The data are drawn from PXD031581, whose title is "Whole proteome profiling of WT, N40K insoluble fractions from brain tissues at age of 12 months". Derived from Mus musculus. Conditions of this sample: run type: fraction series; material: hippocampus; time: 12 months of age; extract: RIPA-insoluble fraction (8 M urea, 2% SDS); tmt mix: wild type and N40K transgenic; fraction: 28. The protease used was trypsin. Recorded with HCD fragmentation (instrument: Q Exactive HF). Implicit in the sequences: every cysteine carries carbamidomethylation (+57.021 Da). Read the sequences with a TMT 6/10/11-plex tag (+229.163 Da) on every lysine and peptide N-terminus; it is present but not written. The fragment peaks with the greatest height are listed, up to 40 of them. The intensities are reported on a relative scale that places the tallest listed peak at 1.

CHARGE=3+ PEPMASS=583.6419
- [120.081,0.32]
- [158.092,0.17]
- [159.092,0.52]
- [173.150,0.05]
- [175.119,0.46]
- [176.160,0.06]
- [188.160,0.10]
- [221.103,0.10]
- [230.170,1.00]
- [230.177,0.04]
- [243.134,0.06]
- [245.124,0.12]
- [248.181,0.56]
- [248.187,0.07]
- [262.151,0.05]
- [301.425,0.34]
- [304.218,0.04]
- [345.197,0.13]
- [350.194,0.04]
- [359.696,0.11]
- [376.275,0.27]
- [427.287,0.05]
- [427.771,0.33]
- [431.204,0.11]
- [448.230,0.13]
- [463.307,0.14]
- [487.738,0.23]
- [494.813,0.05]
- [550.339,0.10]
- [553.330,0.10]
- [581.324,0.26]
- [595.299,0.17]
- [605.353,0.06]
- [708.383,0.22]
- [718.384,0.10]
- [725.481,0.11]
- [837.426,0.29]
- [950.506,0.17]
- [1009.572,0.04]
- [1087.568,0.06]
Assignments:
175.119	y1 +R
262.151	y2 +S
448.230	y3 +W
595.299	y4 +F
708.383	y5 +L
837.426	y6 +E
950.506	y7 +L
1087.568	y8 +H
158.092	y1-NH3
245.124	y2-NH3
431.204	y3-NH3
120.081	immonium F
159.092	immonium W
230.170	intact tag
Candidates:
#1 M(ox)REHLELFWSR, confident
Modifications: oxidation on M1; Formula: C76[13C]4H122N21[15N]O20S; Theoretical neutral mass: 1747.9031 Da; Error: +0.4 ppm; Matched intensity: 52%; Bond coverage: 8 of 10; Measured neutral mass: 1747.904 Da; Order not fixed by the main ion series: M1-E3